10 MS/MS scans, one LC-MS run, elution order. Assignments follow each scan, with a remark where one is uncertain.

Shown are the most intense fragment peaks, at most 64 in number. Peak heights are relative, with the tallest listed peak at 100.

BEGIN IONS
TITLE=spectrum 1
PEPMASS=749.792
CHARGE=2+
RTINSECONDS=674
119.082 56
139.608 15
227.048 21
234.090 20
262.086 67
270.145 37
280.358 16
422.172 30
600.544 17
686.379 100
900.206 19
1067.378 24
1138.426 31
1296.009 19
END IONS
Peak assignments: y3+ 422.172 | y9+ 1067.378 | y10+ 1138.426 | b2+ 262.086 | a2+ 234.090
Sequences that fit:
* TC(+57.02)VADESAENC(+57.02)DK | fairly confident

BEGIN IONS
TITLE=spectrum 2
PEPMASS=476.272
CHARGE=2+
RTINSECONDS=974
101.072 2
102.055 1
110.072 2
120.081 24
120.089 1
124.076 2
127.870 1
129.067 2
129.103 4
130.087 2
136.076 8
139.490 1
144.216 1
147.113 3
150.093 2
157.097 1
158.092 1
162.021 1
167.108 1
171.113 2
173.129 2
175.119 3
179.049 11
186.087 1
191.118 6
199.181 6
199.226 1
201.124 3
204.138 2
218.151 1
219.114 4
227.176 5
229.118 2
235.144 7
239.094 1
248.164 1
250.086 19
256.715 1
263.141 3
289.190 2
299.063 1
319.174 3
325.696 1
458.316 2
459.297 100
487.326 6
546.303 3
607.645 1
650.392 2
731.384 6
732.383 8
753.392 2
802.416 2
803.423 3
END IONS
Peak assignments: nothing assigned
Sequences that fit: no peptide assigned

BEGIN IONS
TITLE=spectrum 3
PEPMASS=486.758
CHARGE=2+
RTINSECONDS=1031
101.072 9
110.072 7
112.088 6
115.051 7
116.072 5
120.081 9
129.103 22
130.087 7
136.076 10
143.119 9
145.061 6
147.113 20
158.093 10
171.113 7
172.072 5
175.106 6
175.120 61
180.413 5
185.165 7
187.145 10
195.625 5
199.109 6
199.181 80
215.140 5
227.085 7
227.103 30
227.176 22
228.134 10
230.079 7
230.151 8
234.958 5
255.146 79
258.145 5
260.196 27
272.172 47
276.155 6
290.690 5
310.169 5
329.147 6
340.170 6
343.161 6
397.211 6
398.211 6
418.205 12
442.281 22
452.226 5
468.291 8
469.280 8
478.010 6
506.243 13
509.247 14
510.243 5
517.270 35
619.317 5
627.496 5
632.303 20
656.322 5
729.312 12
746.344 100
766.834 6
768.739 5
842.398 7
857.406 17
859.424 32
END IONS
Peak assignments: y1+ 175.120 | y3+ 418.205 | y4+ 517.270 | y5+ 632.303 | y6+ 746.344 | y7+ 859.424 | b2+ 227.176 | y1-NH3+ 158.093 | y6-NH3+ 729.312 | y7-NH3+ 842.398 | a2+ 199.181 | LN internal 228.134 | ND internal 230.079 | NDV internal 329.147 | LND internal 343.161 | imm Q 101.072 | imm R-NH3 112.088
Sequences that fit:
* ILNDVQDR | confident

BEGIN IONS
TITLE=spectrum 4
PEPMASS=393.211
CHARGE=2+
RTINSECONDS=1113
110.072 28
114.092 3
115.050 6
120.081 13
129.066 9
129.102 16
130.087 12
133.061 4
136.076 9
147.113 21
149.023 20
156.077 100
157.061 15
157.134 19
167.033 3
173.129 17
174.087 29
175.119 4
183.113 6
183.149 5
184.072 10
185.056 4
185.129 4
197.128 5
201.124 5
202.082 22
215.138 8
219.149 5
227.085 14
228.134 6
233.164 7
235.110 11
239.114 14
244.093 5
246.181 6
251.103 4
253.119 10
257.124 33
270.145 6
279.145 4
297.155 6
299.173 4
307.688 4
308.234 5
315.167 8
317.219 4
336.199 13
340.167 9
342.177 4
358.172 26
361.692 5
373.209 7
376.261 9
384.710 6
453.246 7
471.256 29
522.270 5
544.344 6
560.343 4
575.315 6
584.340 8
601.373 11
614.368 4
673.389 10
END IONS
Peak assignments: nothing assigned
Sequences that fit: unassigned

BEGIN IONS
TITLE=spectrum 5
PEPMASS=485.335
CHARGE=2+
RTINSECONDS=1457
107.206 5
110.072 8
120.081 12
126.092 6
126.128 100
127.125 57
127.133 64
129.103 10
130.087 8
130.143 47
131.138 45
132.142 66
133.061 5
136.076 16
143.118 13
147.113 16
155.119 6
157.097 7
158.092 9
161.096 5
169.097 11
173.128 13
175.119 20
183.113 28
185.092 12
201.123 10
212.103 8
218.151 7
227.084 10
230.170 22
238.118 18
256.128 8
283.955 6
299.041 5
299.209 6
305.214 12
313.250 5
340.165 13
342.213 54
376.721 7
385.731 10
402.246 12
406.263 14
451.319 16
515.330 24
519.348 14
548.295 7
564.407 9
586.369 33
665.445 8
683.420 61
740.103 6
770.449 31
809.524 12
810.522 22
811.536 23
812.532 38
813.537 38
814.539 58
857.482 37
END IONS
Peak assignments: nothing assigned
Sequences that fit: unidentified

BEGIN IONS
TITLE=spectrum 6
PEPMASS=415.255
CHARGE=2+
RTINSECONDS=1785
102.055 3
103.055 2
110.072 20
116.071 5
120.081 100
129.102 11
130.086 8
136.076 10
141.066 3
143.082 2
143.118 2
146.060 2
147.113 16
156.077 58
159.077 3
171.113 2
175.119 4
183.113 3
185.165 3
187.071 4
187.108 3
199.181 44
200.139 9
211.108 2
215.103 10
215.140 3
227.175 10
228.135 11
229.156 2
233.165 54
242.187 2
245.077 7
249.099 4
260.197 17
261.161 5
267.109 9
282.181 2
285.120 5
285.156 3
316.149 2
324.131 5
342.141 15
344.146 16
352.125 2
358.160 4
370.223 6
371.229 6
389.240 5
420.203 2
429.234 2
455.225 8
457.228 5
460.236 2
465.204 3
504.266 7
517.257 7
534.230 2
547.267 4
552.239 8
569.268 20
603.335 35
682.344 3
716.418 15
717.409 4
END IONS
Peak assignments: y1+ 147.113 | y2+ 260.197 | y3+ 389.240 | y4+ 504.266 | y5+ 603.335 | y6+ 716.418 | b2+ 227.175 | y1-H2O+ 129.102 | y1-NH3+ 130.086 | y2-H2O+ 242.187 | y3-H2O+ 371.229 | a2+ 199.181 | VDE internal 344.146 | DEL internal 358.160 | IVDE internal 457.228 | imm E 102.055
Sequences that fit:
* IIVDELK | fairly confident

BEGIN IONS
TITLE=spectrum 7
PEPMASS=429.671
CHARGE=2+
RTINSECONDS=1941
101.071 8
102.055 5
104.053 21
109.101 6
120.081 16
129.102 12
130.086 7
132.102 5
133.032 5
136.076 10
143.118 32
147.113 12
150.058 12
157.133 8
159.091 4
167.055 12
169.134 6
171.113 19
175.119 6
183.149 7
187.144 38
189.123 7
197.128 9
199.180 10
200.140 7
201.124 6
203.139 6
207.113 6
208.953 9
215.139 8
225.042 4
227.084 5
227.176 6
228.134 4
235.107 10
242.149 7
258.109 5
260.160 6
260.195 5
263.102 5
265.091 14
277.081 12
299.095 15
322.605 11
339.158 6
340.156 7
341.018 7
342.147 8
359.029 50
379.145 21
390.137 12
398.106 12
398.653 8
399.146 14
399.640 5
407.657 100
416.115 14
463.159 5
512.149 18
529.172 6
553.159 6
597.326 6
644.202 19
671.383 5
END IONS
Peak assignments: nothing assigned
Sequences that fit: no reliable match

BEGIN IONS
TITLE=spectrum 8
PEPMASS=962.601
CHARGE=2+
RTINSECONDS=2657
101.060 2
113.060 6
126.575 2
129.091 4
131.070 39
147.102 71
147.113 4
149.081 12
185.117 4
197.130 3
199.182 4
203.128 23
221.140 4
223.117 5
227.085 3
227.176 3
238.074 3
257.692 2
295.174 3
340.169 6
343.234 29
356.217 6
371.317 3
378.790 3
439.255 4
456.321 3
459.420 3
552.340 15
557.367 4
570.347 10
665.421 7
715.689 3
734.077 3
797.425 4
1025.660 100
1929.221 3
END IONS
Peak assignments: nothing assigned
Sequences that fit: not identified

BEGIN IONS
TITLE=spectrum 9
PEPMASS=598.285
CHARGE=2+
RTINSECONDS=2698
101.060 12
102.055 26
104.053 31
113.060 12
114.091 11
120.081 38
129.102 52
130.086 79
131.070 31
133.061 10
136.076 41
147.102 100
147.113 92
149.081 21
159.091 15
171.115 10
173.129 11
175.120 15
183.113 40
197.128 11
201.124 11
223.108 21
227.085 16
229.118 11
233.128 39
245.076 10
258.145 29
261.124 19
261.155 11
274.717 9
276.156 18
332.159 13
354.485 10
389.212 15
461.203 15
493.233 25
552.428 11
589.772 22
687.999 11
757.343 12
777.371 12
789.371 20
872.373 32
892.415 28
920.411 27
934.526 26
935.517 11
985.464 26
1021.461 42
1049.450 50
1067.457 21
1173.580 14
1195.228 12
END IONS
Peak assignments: nothing assigned
Sequences that fit: not identified

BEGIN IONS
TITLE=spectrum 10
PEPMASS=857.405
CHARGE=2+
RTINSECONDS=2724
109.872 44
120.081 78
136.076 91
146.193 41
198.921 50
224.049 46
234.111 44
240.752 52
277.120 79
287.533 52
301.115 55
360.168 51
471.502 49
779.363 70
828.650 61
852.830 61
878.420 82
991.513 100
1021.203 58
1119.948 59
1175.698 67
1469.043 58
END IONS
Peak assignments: nothing assigned
Sequences that fit: unknown

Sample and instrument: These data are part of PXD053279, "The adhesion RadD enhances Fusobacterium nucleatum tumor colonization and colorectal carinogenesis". This sample is of Homo sapiens origin. The study asks which human colorectal cancer cell surface receptor binds the Fusobacterium nucleatum adhesin RadD. Biotinylated membrane proteins from wild type or radD-deleted F. nucleatum were immobilised on streptavidin resin as bait and incubated with HCT116 cell membrane proteins. The bound proteins were then identified by mass spectrometry. Sample details: strain: HCT116 (prey membrane proteins); material: streptavidin pull-down eluate; genotype: wild type F. nucleatum bait; treatment: bait: biotinylated F. nucleatum membrane proteins. Proteolytic enzyme: trypsin. Acquisition details: instrument Q Exactive HF, fragmentation HCD.